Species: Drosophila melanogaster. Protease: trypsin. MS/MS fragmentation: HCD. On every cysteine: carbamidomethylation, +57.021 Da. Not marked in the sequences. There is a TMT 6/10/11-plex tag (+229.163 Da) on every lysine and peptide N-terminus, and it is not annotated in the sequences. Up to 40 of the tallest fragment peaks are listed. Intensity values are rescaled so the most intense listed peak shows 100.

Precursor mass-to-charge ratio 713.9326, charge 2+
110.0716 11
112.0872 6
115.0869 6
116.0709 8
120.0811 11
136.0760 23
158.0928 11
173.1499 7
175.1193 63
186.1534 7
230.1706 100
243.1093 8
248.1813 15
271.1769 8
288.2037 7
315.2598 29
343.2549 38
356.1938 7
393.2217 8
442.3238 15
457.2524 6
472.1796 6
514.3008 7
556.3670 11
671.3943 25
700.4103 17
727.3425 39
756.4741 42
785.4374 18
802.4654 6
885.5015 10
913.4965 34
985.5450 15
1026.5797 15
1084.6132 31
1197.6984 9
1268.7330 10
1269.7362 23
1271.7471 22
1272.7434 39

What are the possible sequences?
IVNDNQIILR (prob. 0.99)

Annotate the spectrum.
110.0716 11 ?
112.0872 6 Imm-R-NH3
115.0869 6 ?
116.0709 8 ?
120.0811 11 ?
136.0760 23 ?
158.0928 11 y1-NH3
173.1499 7 ?
175.1193 63 y1
186.1534 7 ?
230.1706 100 cleaved tag
243.1093 8 internal NQ
248.1813 15 ?
271.1769 8 y2-NH3
288.2037 7 y2
315.2598 29 a1
343.2549 38 b1
356.1938 7 internal NQI
393.2217 8 ?
442.3238 15 b2
457.2524 6 ?
472.1796 6 internal NDNQ
514.3008 7 ?
556.3670 11 b3
671.3943 25 b4
700.4103 17 ?
727.3425 39 ?
756.4741 42 y6
785.4374 18 b5
802.4654 6 ?
885.5015 10 a6
913.4965 34 b6
985.5450 15 y8
1026.5797 15 b7
1084.6132 31 y9
1197.6984 9 ?
1268.7330 10 ?
1269.7362 23 ?
1271.7471 22 ?
1272.7434 39 ?

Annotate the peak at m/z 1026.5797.
At m/z 1026.5797 the ion is b7, which denotes the first 7 residues (IVNDNQI), charge 1+.

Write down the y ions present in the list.
y1, y2, y6, y8 and y9.

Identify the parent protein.
IP16222p1 (CG5792-RD, G4LU74), residues 513 to 522 (other genes whose proteins hold it: 2).

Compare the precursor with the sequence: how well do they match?
The m/z should be 713.9326 in theory, so the error is 0.0 ppm.